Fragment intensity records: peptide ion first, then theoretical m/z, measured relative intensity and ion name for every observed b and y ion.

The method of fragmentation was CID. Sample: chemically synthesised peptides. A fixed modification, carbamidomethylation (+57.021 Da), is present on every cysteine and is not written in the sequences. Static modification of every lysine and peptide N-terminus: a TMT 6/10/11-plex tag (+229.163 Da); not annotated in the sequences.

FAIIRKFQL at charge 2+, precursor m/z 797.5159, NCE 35
  377.2386 9 <b1>
  415.7761 2 <b5^2>
  448.2757 11 <b2>
  460.7976 1 <y5^2>
  517.3396 2 <y6^2>
  561.3598 12 <b3>
  573.8817 1 <y7^2>
  594.4051 12 <b6^2>
  609.4002 8 <y8^2>
  667.9393 46 <b7^2>
  674.4438 8 <b4>
  731.9686 100 <b8^2>
  764.4868 14 <y4>
  830.5450 6 <b5>
  920.5879 9 <y5>
  1033.6720 8 <y6>
  1146.7560 6 <y7>
  1217.7931 11 <y8>
  1334.8713 2 <b7>

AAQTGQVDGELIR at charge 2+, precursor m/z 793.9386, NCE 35
  301.2073 7 <b1>
  372.2444 8 <b2>
  401.2871 11 <y3>
  500.3030 14 <b3>
  587.3511 100 <y5>
  601.3507 8 <b4>
  658.3721 4 <b5>
  702.3781 5 <y6>
  786.4307 7 <b6>
  801.4465 2 <y7>
  885.4991 10 <b7>
  929.5051 2 <y8>
  986.5266 11 <y9>
  1000.5261 79 <b8>
  1057.5476 2 <b9>
  1087.5742 12 <y10>
  1186.5901 13 <b10>
  1215.6328 6 <y11>
  1286.6699 11 <y12>
  1299.6742 6 <b11>
  1412.7583 7 <b12>

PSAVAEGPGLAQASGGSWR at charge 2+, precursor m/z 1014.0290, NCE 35
  361.1983 1 <y2>
  414.2550 17 <b2>
  485.2921 35 <b3>
  505.2518 2 <y4>
  545.2755 1 <y11^2>
  562.2732 5 <y5>
  584.3605 45 <b4>
  649.3052 8 <y6>
  655.3976 37 <b5>
  720.3423 10 <y7>
  771.8866 2 <y16^2>
  784.4402 66 <b6>
  841.4617 31 <b7>
  848.4009 11 <y8>
  919.4380 18 <y9>
  938.5145 4 <b8>
  995.5359 11 <b9>
  1032.5221 5 <y10>
  1089.5436 5 <y11>
  1108.6200 16 <b10>
  1179.6571 12 <b11>
  1186.5963 36 <y12>
  1243.6178 100 <y13>
  1307.7157 9 <b12>
  1372.6604 27 <y14>
  1378.7528 7 <b13>
  1443.6975 48 <y15>
  1465.7848 3 <b14>
  1522.8063 2 <b15>
  1542.7660 18 <y16>
  1579.8278 2 <b16>
  1613.8031 7 <y17>
  1666.8597 2 <b17>
  1700.8351 4 <y18>
  1852.9391 5 <b18>